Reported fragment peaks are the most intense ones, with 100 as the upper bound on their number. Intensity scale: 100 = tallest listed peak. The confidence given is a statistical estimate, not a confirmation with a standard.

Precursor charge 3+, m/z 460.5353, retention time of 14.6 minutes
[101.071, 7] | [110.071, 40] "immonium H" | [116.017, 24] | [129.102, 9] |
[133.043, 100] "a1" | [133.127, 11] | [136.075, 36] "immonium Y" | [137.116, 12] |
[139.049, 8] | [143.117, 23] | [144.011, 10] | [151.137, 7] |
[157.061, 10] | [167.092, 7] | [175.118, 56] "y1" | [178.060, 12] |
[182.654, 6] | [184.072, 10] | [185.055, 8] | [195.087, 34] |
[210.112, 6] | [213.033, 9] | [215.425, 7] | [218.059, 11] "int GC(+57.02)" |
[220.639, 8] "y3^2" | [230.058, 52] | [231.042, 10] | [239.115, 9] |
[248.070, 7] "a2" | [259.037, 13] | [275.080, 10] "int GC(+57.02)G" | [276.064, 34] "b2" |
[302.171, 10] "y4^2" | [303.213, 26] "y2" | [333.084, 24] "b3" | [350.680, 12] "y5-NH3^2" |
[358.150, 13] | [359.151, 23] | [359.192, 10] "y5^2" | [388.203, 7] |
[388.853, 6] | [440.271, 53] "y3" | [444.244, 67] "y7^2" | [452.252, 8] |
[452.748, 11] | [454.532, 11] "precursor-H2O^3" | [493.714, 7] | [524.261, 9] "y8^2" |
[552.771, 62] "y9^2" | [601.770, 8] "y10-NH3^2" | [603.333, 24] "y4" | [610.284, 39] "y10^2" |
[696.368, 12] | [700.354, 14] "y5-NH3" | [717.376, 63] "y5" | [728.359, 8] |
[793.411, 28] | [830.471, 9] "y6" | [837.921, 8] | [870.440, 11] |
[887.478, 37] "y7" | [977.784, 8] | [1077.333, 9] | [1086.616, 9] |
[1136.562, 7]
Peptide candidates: {"C(+57.02)DGC(+57.02)GLNYHKR": 0.99}
Molecular formula: C55H86N20O18S2 | Mass error: -2.1 ppm | Share of listed intensity explained: 62% | Measured neutral mass: 1378.584 Da | Stretches of unproven order: none

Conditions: Biological source: Homo sapiens. Enzymatic digestion was performed using trypsin. Fragment ions were generated by HCD.